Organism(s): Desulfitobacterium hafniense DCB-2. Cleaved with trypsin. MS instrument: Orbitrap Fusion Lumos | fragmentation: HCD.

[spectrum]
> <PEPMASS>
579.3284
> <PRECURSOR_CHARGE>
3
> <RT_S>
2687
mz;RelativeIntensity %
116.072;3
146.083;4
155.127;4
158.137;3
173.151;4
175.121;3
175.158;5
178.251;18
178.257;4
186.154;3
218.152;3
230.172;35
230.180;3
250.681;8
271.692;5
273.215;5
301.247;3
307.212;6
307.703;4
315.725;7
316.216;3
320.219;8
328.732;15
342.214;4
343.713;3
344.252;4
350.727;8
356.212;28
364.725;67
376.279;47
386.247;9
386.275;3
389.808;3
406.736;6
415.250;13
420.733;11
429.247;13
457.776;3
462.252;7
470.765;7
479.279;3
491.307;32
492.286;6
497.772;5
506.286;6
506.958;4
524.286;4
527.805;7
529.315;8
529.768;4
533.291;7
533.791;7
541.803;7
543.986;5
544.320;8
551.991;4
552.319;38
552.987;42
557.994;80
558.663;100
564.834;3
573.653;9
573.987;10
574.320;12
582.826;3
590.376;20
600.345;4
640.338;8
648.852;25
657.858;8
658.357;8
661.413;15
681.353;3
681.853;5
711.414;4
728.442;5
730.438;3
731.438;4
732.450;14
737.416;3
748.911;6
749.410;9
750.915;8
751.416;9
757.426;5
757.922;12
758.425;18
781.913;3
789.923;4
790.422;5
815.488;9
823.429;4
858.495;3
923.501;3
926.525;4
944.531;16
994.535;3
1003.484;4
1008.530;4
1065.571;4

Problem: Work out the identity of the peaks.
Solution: {"376.28": "y1", "491.31": "y2", "590.38": "y3", "661.41": "y4", "732.45": "y5", "1008.53": "y7", "386.28": "b1", "271.69": "b2^2", "307.21": "b3^2", "728.44": "b4", "364.73": "b4^2", "429.25": "b5^2", "815.49": "y6-CH4SO", "944.53": "y7-CH4SO", "711.41": "b4-NH3", "356.21": "b4-NH3^2", "420.73": "b5-NH3^2", "529.77": "b7-NH3^2", "557.99": "prec-CH4SO^3", "573.65": "prec-NH3^3", "230.17": "whole tag", "573.99": "prec-NH3^3 iso1", "574.32": "prec-NH3^3 iso2"}

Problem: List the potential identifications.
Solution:
- [TMT6plex]-RRADEM[Oxidation]AAVDK[TMT6plex]	0.99